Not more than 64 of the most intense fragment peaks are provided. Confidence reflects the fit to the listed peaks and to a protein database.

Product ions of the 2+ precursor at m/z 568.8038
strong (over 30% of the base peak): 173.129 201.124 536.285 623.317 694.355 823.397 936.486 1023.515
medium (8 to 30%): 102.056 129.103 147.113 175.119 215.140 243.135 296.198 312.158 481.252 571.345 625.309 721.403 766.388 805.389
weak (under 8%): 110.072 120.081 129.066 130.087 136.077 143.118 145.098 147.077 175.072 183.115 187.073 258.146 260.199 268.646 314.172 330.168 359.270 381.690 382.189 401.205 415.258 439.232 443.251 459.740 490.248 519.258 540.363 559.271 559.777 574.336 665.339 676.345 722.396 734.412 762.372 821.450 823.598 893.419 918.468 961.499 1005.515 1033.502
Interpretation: LSLEASPTYR (99%)
Chemical formula: C50H81N13O17
Theoretical neutral mass: 1135.5873 Da
Cleavages seen: 8 of 9
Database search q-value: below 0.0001
Source protein: Single-stranded-DNA-specific exonuclease RecJ (SAMN02745219_03269, A0A1M6LXP3)
Position in protein: 917-926
Residues whose order the peaks leave open: T8-Y9
Peak labels:
* 102.056 = imm. E
* 136.077 = imm. Y
* 173.129 = a_2
* 175.119 = y_1
* 183.115 = b_2-H2O
* 201.124 = b_2
* 215.140 = int. LE-CO
* 243.135 = int. LE
* 296.198 = b_3-H2O
* 312.158 = int. SLE-H2O
* 314.172 = int. LEA
* 330.168 = int. SLE
* 401.205 = int. SLEA
* 415.258 = a_4
* 439.232 = y_3
* 443.251 = b_4
* 459.740 = y_8-H2O++
* 519.258 = y_4-NH3
* 536.285 = y_4
* 623.317 = y_5
* 676.345 = y_6-H2O
* 694.355 = y_6
* 805.389 = y_7-H2O
* 823.397 = y_7
* 918.468 = y_8-H2O
* 936.486 = y_8
* 1023.515 = y_9

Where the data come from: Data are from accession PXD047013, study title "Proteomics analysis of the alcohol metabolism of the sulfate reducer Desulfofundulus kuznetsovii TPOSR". The specimen is from Desulfofundulus sp. TPOSR. Cell pellets sonicated in Tris-HCl, reduced (DTT), denatured (urea), alkylated (acrylamide), protein aggregation capture on magnetic beads, trypsin digestion, C8 cleanup; nanoLC C18 50 min gradient, Orbitrap Exploris 480 MS/MS, label-free quantification. Peptides were generated by digestion with trypsin. MS instrument: Orbitrap Exploris 480 | fragmentation: HCD.